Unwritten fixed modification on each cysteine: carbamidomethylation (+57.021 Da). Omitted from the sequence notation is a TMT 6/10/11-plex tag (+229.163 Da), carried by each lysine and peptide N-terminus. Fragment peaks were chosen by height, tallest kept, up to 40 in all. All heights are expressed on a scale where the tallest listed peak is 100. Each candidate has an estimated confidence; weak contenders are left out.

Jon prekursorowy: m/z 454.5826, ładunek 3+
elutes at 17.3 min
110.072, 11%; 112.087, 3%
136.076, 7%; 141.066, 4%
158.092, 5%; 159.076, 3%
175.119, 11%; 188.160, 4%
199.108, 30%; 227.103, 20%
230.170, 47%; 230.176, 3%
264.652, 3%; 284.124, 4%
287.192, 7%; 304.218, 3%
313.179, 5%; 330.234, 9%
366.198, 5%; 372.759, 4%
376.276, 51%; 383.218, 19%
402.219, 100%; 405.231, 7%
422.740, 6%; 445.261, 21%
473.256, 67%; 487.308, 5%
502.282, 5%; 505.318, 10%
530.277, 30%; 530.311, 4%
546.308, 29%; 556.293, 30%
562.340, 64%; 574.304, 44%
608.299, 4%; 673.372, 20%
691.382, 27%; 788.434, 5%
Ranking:
  GDATPEGEK | 99%
Precursor mass error: +1.4 ppm | Explained intensity: 79% | Bonds covered: 8 of 8 | Source protein: Hypoxia up-regulated protein 1 (HYOU1, Q9Y4L1) | Residues: 643-651 | Order not fixed by the main ion series: none
Labelled peaks: TP internal at 199.108 | PE internal at 227.103 | tag ion at 230.170 | PEG internal at 284.124 | b1 at 287.192 | y1 at 376.276 | b2 at 402.219 | a3 at 445.261 | b3 at 473.256 | y2-H2O at 487.308 | y2 at 505.318 | a4 at 546.308 | b4-H2O at 556.293 | y3 at 562.340 | b4 at 574.304 | y4-H2O at 673.372 | y4 at 691.382 | y5 at 788.434

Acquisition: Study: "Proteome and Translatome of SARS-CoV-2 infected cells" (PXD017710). This one is from Homo sapiens. Sample conditions: run type: fraction series; material: cells; fraction: 1. Protease used: trypsin. The fragmentation method was HCD, and the measurements were made on Q Exactive HF.